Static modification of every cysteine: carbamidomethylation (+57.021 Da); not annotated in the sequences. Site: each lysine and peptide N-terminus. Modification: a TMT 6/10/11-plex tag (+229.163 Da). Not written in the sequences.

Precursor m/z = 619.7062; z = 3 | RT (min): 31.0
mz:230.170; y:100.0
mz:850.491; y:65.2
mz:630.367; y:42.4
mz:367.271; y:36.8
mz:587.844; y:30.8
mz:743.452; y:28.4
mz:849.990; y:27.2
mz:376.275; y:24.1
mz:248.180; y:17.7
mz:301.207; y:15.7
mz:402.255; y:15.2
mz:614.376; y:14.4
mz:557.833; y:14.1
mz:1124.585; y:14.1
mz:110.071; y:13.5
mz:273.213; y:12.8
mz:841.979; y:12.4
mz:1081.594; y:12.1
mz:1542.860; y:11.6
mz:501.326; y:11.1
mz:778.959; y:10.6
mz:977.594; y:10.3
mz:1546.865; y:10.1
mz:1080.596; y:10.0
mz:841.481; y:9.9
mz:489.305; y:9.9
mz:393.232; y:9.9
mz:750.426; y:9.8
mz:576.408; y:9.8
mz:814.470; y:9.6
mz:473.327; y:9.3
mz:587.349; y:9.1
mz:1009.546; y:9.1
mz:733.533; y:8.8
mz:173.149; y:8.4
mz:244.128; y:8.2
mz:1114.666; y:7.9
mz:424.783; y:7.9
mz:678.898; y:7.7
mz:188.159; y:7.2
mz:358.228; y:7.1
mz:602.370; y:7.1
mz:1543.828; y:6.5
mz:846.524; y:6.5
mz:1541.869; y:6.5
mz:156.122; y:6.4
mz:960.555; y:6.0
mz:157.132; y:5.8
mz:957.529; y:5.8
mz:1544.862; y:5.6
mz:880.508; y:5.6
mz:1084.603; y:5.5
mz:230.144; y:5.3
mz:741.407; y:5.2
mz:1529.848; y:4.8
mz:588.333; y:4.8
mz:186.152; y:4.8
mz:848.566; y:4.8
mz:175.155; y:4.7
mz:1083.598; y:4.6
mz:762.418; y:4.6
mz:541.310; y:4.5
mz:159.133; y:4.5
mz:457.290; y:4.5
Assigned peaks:
230.170 → whole tag
630.367 → b4
367.271 → y2²⁺
743.452 → b5
376.275 → y1
301.207 → b1
402.255 → b2
614.376 → y6²⁺
557.833 → y5²⁺
1124.585 → b8
110.071 → Imm-H
273.213 → a1
501.326 → b3
778.959 → y9²⁺
977.594 → y4
489.305 → y4²⁺
473.327 → a3
1009.546 → b7
733.533 → y2
1114.666 → y5
424.783 → y3²⁺
678.898 → y7²⁺
602.370 → a4
880.508 → b6
848.566 → y3
Call: ATVELHEDKK
Confidence in the match: 0.99
Modifications: only the fixed ones
Elemental formula: C74[13C]12H144N17[15N]3O24
Theoretical neutral mass: 1856.0976 Da
Precursor mass error: -0.4 ppm
Intensity explained: 53%
Protein match: [Pyruvate dehydrogenase (acetyl-transferring)] kinase isozyme 3, mitochondrial (Pdk3, Q922H2)
Location: 255-264
Measured neutral mass: 1856.097 Da

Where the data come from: The study's record names Homo sapiens and Mus musculus. Sample conditions: method: TMT isobaric labelling, high pH reversed-phase fractionation, nanoLC-MS/MS DDA; fraction: fraction 11. Digestion was done with trypsin. Peptides were fragmented with HCD.